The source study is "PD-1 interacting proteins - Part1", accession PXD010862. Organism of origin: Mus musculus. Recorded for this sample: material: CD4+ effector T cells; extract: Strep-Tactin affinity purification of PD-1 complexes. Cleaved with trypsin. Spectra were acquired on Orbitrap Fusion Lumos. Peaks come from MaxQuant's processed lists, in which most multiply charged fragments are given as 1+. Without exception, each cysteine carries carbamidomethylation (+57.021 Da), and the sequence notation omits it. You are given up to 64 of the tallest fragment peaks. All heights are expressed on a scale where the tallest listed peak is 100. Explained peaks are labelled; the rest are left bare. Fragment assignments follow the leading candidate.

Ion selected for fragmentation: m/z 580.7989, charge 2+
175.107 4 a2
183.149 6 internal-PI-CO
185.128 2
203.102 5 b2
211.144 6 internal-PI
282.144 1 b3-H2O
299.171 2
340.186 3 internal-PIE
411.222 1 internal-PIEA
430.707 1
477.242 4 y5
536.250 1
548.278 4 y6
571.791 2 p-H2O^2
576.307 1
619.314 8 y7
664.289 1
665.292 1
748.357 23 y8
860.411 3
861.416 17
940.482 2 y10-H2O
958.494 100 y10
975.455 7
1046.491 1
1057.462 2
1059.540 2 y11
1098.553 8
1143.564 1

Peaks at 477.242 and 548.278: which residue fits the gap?
The gap equals 71.036 and corresponds to alanine (A), which has a residue mass of 71.037.

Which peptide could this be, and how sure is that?
TTPIEAASSGAR (0.99)

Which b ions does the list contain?
b2.